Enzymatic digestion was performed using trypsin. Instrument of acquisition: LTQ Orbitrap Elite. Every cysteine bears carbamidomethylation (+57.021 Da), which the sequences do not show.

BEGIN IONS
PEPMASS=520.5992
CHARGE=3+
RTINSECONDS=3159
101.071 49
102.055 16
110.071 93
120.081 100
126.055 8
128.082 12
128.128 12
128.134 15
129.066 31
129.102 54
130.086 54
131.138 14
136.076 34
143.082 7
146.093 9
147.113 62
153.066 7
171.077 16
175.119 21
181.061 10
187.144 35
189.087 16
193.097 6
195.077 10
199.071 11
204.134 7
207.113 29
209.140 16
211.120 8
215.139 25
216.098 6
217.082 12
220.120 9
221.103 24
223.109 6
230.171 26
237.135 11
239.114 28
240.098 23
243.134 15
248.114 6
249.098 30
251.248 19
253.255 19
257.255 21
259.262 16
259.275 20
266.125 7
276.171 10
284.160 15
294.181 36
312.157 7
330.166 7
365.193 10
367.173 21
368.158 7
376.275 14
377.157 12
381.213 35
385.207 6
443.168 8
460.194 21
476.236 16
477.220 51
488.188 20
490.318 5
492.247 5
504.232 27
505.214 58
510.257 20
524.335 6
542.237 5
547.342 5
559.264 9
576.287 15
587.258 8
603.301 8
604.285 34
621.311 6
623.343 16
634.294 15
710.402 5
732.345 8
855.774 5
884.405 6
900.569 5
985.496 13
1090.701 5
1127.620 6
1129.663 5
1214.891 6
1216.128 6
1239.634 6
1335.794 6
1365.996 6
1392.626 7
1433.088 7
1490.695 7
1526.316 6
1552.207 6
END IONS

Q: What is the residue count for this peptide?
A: Peptide length = 13 residues.

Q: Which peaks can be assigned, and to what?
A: 147.11 -> y1 +K, 294.18 -> y2 +F, 381.21 -> y3 +S, 510.26 -> y4 +E, 623.34 -> y5 +L, 621.31 -> b5, 129.10 -> y1-H2O, 130.09 -> y1-NH3, 276.17 -> y2-H2O, 492.25 -> y4-H2O, 239.11 -> b2-H2O, 240.10 -> b2-NH3, 367.17 -> b3-H2O, 368.16 -> b3-NH3, 504.23 -> b4-H2O, 505.21 -> b4-NH3, 603.30 -> b5-H2O, 604.29 -> b5-NH3, 732.35 -> b6-NH3, 101.07 -> a1, 312.16 -> internal LES-H2O, 330.17 -> internal LES, 365.19 -> internal QHV, 102.06 -> immonium E, 110.07 -> immonium H, 120.08 -> immonium F

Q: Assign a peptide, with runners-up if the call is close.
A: QQQHVQSTLESFK
Conf.: very strong, 99%
Close rivals: -

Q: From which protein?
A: SH3 domain-binding glutamic acid-rich protein (MGAL_10B067948, A0A8B6E8T3), residues 19 to 31.

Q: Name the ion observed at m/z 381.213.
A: At m/z 381.213 the ion is y3, which denotes the last 3 residues (SFK), charge 1+.